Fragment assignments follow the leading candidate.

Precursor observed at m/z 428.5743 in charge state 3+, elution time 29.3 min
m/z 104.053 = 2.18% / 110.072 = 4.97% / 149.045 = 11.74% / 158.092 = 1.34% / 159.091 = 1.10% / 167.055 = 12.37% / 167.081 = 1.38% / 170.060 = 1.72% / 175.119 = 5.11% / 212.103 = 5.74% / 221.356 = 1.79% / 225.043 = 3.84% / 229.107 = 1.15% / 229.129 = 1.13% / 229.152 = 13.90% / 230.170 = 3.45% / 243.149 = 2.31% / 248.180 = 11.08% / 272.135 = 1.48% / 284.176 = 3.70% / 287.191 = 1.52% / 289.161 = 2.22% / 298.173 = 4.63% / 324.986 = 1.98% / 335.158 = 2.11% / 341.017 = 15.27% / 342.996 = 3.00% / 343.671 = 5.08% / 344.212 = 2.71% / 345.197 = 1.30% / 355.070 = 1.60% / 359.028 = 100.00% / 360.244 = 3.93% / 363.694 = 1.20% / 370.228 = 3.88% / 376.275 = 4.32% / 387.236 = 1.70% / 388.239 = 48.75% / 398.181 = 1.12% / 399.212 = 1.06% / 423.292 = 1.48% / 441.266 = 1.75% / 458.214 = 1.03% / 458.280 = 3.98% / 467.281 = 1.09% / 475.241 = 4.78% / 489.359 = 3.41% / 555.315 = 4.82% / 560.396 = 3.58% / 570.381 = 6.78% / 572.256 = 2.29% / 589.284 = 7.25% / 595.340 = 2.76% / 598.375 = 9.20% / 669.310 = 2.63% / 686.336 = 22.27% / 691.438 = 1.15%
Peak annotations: y1+ (175.119) | y2+ (289.161) | y3+ (475.241) | y4+ (589.284) | y5+ (686.336) | y5++ (343.671) | b1+ (287.191) | b2+ (388.239) | b4+ (598.375) | y1-NH3+ (158.092) | y2-NH3+ (272.135) | y3-NH3+ (458.214) | y4-NH3+ (572.256) | y5-NH3+ (669.310) | y5-NH3++ (335.158) | b2-H2O+ (370.228) | b3-H2O+ (467.281) | a2+ (360.244) | a4+ (570.381) | internal PNW (398.181) | immonium W (159.091) | cleaved tag (230.170)
Possible identities:
* (+229.16)-GTPLPNWNR (prob. 99%)
Modifications: a TMT 6/10/11-plex tag on the N-terminus
Theoretical neutral mass: 1282.6985 Da
Bonds covered: 7 of 8
Measured neutral mass: 1282.701 Da

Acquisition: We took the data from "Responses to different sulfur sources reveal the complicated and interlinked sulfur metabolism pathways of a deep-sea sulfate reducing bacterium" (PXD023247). Organism of origin: Oceanidesulfovibrio marinus. Sample details: run type: fraction series; strain: CS1; material: cells. Digestion enzyme: trypsin. Acquired on Q Exactive Plus with HCD.